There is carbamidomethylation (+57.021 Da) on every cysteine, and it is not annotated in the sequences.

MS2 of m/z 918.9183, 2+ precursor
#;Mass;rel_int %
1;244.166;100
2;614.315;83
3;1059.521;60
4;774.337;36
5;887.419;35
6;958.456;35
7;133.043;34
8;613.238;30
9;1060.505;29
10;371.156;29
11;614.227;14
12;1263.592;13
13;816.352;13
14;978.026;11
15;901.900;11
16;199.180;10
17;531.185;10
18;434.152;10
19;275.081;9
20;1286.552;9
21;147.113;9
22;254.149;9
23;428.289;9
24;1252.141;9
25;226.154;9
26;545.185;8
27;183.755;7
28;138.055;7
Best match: EGICNGFTALCPASDPK
Match confidence: firm, 99%
Also possible: none
Modifications: only the fixed ones; Elemental formula: C77H121N21O27S2; Mass error: +2.1 ppm; Share of listed intensity explained: 76%; Precursor neutral mass: 1835.822 Da; Order not fixed by the main ion series: E1-N5, G6-F7, P12-D15
Interpreted peaks:
- 133.043: imm. C(cam)
- 147.113: y1
- 226.154: y2-H2O
- 244.166: y2
- 275.081: int CN
- 371.156: int PASD
- 613.238: b6-H2O
- 614.227: b6-NH3
- 614.315: y6
- 774.337: y7
- 887.419: y8
- 958.456: y9
- 1059.521: y10
- 1263.592: y12

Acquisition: In terms of species, the sample is from Homo sapiens. Sample conditions: material: colorectal tissue, microdissected cells (FFPE); clinical group: adenoma. Protease: trypsin. The technique used to fragment the peptides was HCD.